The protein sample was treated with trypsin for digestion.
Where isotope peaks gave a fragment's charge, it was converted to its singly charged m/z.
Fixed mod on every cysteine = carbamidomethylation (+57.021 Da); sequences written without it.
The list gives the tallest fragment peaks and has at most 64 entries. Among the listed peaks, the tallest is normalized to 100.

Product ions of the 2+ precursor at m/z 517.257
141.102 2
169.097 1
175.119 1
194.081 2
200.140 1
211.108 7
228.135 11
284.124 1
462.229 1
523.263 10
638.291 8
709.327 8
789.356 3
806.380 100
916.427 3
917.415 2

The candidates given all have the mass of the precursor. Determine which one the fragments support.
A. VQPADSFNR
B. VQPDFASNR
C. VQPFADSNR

It is A, VQPADSFNR. Matched ions (b and y): 6 for A, 4 for B and 4 for C.

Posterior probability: 99%
Matched peaks:
ion	m/z
y1	175.12
y4	523.26
y5	638.29
y6	709.33
y7	806.38
b2	228.14
y7-17	789.36
y8-18	916.43
y8-17	917.42
b2-17	211.11
a2	200.14
int(PA-28)	141.10
int(PA)	169.10
int(PAD)	284.12